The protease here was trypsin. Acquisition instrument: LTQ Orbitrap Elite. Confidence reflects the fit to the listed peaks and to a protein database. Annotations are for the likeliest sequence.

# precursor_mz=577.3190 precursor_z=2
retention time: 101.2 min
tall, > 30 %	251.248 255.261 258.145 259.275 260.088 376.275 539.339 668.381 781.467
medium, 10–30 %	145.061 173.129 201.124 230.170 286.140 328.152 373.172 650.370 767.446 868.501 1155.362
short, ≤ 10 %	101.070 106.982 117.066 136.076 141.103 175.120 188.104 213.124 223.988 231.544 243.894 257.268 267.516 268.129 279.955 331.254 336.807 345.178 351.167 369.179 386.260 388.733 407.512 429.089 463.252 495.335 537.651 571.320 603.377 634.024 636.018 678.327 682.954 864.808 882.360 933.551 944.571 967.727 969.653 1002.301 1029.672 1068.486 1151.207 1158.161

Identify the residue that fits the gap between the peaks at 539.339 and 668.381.
The gap comes to 129.042. The residue that fits is glutamate (E), residue mass 129.043.

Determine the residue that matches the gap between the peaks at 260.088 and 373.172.
Difference 113.084, in line with leucine or isoleucine (L/I) (residue mass 113.084).

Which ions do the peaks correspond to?
  376.275 y1
  539.339 y2
  668.381 y3
  781.467 y4
  145.061 b2
  260.088 b3
  373.172 b4
  650.370 y3-H2O
  117.066 a2
  345.178 a4
  286.140 internal GDL
  136.076 Y immonium
  230.170 cleaved tag

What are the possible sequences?
SGDLLEYK(tmt)
Reliability: 99%

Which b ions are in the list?
b2, b3 and b4.

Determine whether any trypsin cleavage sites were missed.
None present.

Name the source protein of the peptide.
Talin (MGAL_10B081162, A0A8B6F0P5), residues 79 to 86.

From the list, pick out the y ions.
y1, y2, y3 and y4.